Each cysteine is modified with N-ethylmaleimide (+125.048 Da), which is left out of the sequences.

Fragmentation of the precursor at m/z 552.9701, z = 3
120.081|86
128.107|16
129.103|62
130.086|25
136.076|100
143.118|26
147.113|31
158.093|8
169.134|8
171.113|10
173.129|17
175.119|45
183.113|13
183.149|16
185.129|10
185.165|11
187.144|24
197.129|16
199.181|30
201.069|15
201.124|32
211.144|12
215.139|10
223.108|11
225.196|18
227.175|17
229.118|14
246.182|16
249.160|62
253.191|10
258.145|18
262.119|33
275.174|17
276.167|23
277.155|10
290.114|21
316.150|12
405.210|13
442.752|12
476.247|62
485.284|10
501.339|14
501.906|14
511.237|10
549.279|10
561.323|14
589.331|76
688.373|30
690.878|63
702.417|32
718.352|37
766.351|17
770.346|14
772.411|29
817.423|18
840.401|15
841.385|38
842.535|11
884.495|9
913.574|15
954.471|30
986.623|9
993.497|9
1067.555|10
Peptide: LYSADGHALIDLLQK
Assignment confidence: firm, 99%
Error: +0.1 ppm | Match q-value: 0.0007 | Protein's organism: Drosophila melanogaster
Peak identities:
129.103 → y(1)-H2O
130.086 → y(1)-NH3
136.076 → imm Y
147.113 → y(1)
249.160 → a(2)
258.145 → y(2)-NH3
275.174 → y(2)
277.155 → b(2)
501.339 → y(4)
690.878 → y(13)²⁺
772.411 → y(14)²⁺
842.535 → y(7)
913.574 → y(8)

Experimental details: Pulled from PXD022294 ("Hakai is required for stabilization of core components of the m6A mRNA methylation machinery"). The biological source of the sample is Drosophila melanogaster. Experimental condition: strain: S2R+; material: cells; genotype: control knockdown (lacZ dsRNA). Proteolysis: trypsin. Fragmentation: HCD; instrument: Q Exactive Plus.